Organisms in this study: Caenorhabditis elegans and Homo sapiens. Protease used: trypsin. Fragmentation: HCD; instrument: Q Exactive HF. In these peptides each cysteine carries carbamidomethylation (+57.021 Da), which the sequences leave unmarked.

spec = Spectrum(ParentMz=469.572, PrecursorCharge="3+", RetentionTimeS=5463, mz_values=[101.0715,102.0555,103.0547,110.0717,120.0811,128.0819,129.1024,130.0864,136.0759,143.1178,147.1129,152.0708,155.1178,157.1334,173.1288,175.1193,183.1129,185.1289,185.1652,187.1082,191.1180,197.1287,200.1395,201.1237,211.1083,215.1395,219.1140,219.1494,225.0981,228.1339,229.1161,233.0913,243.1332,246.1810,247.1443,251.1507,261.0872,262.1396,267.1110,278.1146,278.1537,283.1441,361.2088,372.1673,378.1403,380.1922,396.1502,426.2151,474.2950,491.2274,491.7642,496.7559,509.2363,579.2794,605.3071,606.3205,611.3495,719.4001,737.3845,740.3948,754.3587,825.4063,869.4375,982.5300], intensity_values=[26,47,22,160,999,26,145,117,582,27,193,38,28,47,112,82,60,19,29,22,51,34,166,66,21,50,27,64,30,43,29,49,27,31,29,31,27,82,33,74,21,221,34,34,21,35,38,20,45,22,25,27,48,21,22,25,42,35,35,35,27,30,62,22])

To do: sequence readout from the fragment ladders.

The precursor ion at m/z 469.572 carries charge 3+, so its neutral mass is 1405.694 Da.

The y ladder begins at 19.018 (water plus a proton) and is read from the C-terminus:
y1 147.1129: +128.0951 = K
y2 262.1396: +115.0267 = D
y3 361.2088: +99.0692 = V
y4 474.2950: +113.0862 = L/I
y5 611.3495: +137.0545 = H
y6 740.3948: +129.0453 = E
y7 869.4375: +129.0427 = E
y8 982.5300: +113.0925 = L/I
Mass difference, last y ion to MH+: 424.17 = an unresolved gap

Sequence with mass gaps: (424.17 Da)LEEHLVDK. Each L may be isoleucine.

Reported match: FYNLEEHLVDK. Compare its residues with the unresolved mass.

- FYN: calculated 424.175, observed 424.17
Total: 1405.688 Da calculated, 1405.694 Da from the precursor.

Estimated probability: 99%
Explained peaks: 102.0555 -> Imm-E; 110.0717 -> Imm-H; 120.0811 -> Imm-F; 129.1024 -> y(1)-H2O; 130.0864 -> y(1)-NH3; 136.0759 -> Imm-Y; 147.1129 -> y(1); 200.1395 -> NL-CO internal; 215.1395 -> LE-CO internal; 228.1339 -> NL internal; 243.1332 -> LE internal; 251.1507 -> HL internal; 262.1396 -> y(2); 267.1110 -> EH internal; 278.1146 -> YN internal; 283.1441 -> a(2); 361.2088 -> y(3); 378.1403 -> EEH-H2O internal; 380.1922 -> EHL internal; 396.1502 -> EEH internal; 426.2151 -> y(7)-H2O^2+; 474.2950 -> y(4); 491.7642 -> y(8)^2+; 509.2363 -> LEEH internal; 611.3495 -> y(5); 740.3948 -> y(6); 869.4375 -> y(7); 982.5300 -> y(8)